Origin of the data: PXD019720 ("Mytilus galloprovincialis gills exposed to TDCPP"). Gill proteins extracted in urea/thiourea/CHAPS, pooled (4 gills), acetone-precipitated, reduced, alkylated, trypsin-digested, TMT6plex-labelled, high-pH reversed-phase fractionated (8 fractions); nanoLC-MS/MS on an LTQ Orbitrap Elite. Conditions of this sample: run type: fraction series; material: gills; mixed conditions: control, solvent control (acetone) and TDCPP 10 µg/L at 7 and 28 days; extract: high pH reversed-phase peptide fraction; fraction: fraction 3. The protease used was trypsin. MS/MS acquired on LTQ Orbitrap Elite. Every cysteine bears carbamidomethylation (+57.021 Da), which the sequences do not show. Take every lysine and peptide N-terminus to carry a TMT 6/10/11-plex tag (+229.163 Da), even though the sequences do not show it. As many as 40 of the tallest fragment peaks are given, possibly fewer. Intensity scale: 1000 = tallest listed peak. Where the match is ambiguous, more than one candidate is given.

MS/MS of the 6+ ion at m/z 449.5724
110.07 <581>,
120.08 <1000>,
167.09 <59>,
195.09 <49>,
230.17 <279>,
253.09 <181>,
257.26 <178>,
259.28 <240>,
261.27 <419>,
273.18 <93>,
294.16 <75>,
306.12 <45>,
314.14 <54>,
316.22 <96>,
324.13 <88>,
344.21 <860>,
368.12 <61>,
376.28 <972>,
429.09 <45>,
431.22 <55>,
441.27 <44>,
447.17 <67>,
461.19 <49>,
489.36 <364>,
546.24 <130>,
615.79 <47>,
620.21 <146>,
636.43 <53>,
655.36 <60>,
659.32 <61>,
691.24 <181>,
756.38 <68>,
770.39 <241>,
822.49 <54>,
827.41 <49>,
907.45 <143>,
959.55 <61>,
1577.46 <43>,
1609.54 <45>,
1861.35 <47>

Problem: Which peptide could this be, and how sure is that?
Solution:
1. NPVDDHHDAPIVGHHDAFLK - very strong, 99%

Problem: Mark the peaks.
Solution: H immonium = 110.07 | F immonium = 120.08 | internal GH-28 = 167.09 | internal GH = 195.09 | intact tag = 230.17 | internal DH = 253.09 | internal VGH = 294.16 | a1 = 316.22 | internal HDA = 324.13 | b1 = 344.21 | internal DDH = 368.12 | y1 = 376.28 | internal VGHH = 431.22 | b2 = 441.27 | internal GHHD = 447.17 | internal HHDA = 461.19 | y2 = 489.36 | b9^2 = 615.79 | y3 = 636.43 | b4 = 655.36 | b5 = 770.39 | y5 = 822.49 | b6 = 907.45 | y6 = 959.55

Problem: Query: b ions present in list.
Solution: b1, b2, b4, b5, b6 and b9.

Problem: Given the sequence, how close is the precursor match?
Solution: Calculated m/z: 449.5727; error: -0.6 ppm.

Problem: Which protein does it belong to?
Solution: Putative C1q domain containing protein MgC1q6 (MgC1q6, F0V443), residues 24 to 43; the same sequence is also encoded elsewhere (other genes: 2).

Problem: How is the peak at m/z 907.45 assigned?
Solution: The peak at m/z 907.45 is b6: the first 6 residues (NPVDDH), charge 1+.